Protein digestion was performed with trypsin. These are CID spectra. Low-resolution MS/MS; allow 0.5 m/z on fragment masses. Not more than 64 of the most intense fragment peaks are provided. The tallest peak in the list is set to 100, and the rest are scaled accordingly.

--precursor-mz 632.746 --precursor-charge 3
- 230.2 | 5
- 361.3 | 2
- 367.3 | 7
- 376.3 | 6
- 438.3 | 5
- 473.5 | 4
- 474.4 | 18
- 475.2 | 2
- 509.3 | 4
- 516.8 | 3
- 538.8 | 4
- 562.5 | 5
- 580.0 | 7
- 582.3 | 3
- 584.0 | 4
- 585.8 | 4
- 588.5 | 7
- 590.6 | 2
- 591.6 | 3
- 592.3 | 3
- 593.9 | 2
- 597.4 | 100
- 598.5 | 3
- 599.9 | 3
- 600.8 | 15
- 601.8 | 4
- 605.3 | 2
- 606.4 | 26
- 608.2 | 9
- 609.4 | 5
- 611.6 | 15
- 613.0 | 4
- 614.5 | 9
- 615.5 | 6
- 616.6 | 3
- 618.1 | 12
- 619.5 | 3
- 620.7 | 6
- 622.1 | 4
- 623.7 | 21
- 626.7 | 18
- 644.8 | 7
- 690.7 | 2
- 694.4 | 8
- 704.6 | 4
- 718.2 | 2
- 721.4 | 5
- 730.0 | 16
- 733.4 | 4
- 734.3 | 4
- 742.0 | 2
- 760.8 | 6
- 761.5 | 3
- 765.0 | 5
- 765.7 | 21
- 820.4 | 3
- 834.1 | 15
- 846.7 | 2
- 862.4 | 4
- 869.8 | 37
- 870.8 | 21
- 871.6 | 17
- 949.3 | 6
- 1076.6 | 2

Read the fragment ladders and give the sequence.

The uncharged mass of the precursor at m/z 632.746 (3+) is 1895.216 Da.

The y ions, taken from the C-terminus, build up from water plus a proton (19.018):
y1 376.3: +357.3 = K(+229.16)
y2 733.4: +357.1 = K(+229.16)
y 1076.6: +343.2 = residues not identified by this step
What remains between the final y ion and the whole peptide (MH+)? 819.6 = residues not identified by this step

The b series is read from the N-terminus and starts from a proton (1.007):
b2 438.3: +437.3 = maybe A + H, after taking off the terminal +229.16; order not shown
b3 509.3: +71.0 = A
b4 608.2: +98.9 = V
b5 721.4: +113.2 = L/I
b6 820.4: +99.0 = V
b7 949.3: +128.9 = E

Given the precursor mass, the b ion at 949.3 and the y ion at 733.4 break bonds that are 214.5 apart: maybe D + V, or L/I + T; order not shown

Combined: {437.3}AVLVE{214.5}K(tmt)K(tmt). These steps give only the mass of each gap. L stands for leucine or isoleucine, which have the same mass.

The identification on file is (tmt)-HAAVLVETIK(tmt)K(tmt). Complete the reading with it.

The gap of 437.3 is (tmt)-HA, calculated 437.259.
The gap of 214.5 is TI, calculated 214.132.
Whole peptide: calculated 1895.218 Da, measured 1895.216.

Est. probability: 99%
Fragment assignments: 361.3 = b5++; 376.3 = y1+; 438.3 = b2+; 474.4 = y4++; 509.3 = b3+; 538.8 = y5++; 582.3 = b9++; 588.5 = y6++; 608.2 = b4+; 626.7 = parent-H2O+++; 644.8 = y7++; 694.4 = y8++; 721.4 = b5+; 730.0 = y9++; 733.4 = y2+; 760.8 = b10++; 765.7 = y10++; 820.4 = b6+; 949.3 = b7+; 1076.6 = y5+